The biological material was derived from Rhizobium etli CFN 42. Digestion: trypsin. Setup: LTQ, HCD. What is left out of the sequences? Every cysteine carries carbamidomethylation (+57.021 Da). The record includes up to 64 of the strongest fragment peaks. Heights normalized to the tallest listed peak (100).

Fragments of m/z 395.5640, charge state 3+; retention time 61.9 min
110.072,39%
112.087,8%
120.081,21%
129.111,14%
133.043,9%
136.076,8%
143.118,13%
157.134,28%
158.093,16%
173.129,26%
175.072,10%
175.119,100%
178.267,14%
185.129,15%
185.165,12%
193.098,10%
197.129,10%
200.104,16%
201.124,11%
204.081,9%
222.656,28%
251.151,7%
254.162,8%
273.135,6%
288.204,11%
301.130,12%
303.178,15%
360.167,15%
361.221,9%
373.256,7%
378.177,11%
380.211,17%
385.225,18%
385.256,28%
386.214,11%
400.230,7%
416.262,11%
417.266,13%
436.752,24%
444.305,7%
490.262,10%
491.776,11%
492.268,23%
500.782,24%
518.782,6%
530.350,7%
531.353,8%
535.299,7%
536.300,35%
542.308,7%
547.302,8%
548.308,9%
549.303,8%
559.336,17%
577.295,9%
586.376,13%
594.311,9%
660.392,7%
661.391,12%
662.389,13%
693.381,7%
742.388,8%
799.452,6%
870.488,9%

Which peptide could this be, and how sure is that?
LAQLAEDIRR
Confidence in the match: 99%

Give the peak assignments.
* 112.087 = immonium R-NH3
* 157.134 = a_2
* 158.093 = y_1-NH3
* 175.119 = y_1
* 185.129 = b_2
* 222.656 = y_3^2
* 380.211 = y_6^2
* 436.752 = y_7^2
* 444.305 = y_3
* 491.776 = y_8-H2O^2
* 492.268 = y_8-NH3^2
* 500.782 = y_8^2
* 536.300 = y_9^2
* 542.308 = y_4-NH3
* 559.336 = y_4
* 742.388 = y_6-NH3

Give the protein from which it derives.
Chromosome partition protein Smc (smc, Q2KBH5), residues 321 to 330.

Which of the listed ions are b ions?
b2.

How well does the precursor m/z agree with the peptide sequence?
theoretical_mz=395.5630; error=+2.4 ppm.

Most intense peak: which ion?
You are looking at y_1 at m/z 175.119, which corresponds to the last residue (R), charge 1+.